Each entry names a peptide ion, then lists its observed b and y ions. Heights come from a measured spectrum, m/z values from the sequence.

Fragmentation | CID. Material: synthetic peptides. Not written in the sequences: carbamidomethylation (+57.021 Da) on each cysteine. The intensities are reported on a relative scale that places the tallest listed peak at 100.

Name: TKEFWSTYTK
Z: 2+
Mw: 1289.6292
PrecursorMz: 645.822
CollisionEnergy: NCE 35
mz: [1061.494,932.451,785.383,599.304,595.298,230.150,359.193,1043.483,692.340,506.261,1144.531,512.271,779.372,411.224,880.420,248.160,572.769,522.245,531.251,300.155,393.195,1189.589,346.674]
height: [100,58,31,24,17,16,16,12,11,10,8,6,5,4,3,3,1,1,1,1,1,1,1]
assignment: ["y8","y7","y6","y5","y9²⁺","b2","b3","b8","b5","b4","b9","y4","b6","y3","b7","y2","b9²⁺","b8²⁺","y8²⁺","y5²⁺","y6²⁺","y9","b5²⁺"]

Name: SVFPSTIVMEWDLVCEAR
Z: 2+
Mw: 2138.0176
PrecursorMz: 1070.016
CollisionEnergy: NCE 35
mz: [903.432,976.966,1407.640,1308.571,1048.488,535.229,862.409,1177.531,811.389,634.298,1604.803,747.382,1026.500,1520.724,732.393,962.502,831.461,1091.544,1805.856,1392.650,1277.623,1505.734,375.199,619.309,1964.913,518.261,1893.876,1708.803,1764.833,704.323,1621.771,431.229,334.176,654.789,1952.924,589.269]
height: [100,84,43,42,41,32,26,25,18,15,12,12,10,9,8,8,8,7,6,6,5,4,4,3,3,3,3,2,2,2,2,1,1,1,1,1]
assignment: ["y15²⁺","y16²⁺","y11","y10","y8","y4","y7","y9","y13²⁺","y5","b14","y6","y17²⁺","y12","b7","b9","b8","b10","y15","b12","b11","b13","y3","b6","b17","b5","b16","y14","b15","y11²⁺","y13","b4","b3","y10²⁺","y16","y9²⁺"]

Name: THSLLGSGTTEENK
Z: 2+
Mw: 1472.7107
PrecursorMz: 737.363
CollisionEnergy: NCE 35
mz: [922.411,1235.611,1035.495,552.314,1148.579,239.114,865.390,778.358,686.839,696.367,439.230,1213.570,326.146,609.336,1084.527,620.289,721.336,261.156,854.437,519.241,1327.612,390.198,955.484,753.389,664.310,478.246,574.793,518.251,377.198,433.199,607.288,618.309,389.682,1372.670]
height: [100,70,39,34,29,23,20,17,13,10,10,9,9,9,7,6,6,5,4,4,4,3,3,2,2,1,1,1,1,1,1,1,1,1]
assignment: ["y9","y12","y10","b5","y11","b2","y8","y7","y13²⁺","b7","b4","b12","b3","b6","b11","y5","y6","y2","b9","y4","b13","y3","b10","b8","b13²⁺","b10²⁺","y11²⁺","y10²⁺","b8²⁺","y8²⁺","b12²⁺","y12²⁺","y7²⁺","y13"]

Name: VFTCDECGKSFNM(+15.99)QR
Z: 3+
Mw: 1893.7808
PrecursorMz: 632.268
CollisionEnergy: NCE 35
mz: [824.829,623.249,774.305,694.290,898.363,247.144,564.256,572.255,798.356,348.192,399.682,492.240,711.324,752.292,912.323,549.223,508.222,450.213,356.166,636.777,723.295,666.273,303.178,969.344,860.842,1272.546,926.451,1331.539,983.473,175.119,1143.503]
height: [100,31,15,7,6,6,4,3,3,2,2,2,2,1,1,1,1,1,1,1,1,1,1,1,1,1,1,1,1,1,1]
assignment: ["y13²⁺","b5","y12²⁺","y11²⁺","y14²⁺","b2","y4","y9²⁺","y6","b3","y6²⁺","y8²⁺","y5","b6","b7","b9²⁺","b4","y3","y5²⁺","y10²⁺","b12²⁺","b11²⁺","y2","b8","b14²⁺","y10","y7","b11","y8","y1","y9"]